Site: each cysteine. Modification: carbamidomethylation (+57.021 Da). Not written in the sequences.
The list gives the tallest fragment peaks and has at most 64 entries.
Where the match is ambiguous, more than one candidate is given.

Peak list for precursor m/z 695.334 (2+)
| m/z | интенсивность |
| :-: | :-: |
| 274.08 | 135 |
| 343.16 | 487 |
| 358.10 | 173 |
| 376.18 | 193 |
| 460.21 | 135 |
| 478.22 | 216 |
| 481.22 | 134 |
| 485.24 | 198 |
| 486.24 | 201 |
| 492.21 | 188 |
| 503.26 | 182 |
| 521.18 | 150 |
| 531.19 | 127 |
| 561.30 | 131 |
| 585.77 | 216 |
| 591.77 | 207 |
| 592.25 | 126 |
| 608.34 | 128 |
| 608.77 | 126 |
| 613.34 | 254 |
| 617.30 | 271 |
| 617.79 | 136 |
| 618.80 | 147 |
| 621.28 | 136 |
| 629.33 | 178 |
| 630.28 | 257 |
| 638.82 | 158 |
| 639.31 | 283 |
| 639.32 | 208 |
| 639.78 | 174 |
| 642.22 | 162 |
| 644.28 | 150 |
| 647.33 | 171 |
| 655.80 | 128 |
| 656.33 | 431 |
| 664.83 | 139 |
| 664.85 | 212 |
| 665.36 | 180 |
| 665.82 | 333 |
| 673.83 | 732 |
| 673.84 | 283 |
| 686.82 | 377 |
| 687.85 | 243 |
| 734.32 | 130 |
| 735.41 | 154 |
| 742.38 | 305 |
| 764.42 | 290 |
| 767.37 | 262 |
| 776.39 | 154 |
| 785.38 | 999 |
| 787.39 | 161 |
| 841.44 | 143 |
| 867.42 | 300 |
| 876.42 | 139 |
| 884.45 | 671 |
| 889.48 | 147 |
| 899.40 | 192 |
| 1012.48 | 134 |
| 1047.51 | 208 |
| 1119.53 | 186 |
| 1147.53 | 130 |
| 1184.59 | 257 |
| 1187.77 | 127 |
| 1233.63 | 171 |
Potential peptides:
1. INDYVEK(carb)GSHGK 40%
Identified fragments: b3 at 343.16, y5 at 485.24, internal NDYV at 492.21, y11-NH3²⁺ at 630.28, y6-NH3 at 639.32, y6 at 656.33, precursor-NH3²⁺ at 686.82, b6 at 734.32, y7-H2O at 767.37, y7 at 785.38, y8-NH3 at 867.42, y8 at 884.45, y9 at 1047.51

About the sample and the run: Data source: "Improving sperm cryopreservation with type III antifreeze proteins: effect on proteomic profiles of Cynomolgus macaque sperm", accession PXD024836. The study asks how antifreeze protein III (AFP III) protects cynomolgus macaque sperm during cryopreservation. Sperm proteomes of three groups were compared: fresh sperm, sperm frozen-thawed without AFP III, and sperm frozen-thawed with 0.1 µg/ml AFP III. Sample details: organism: Macaca fascicularis; material: sperm. The protease here was trypsin. Instrument of acquisition: timsTOF Pro.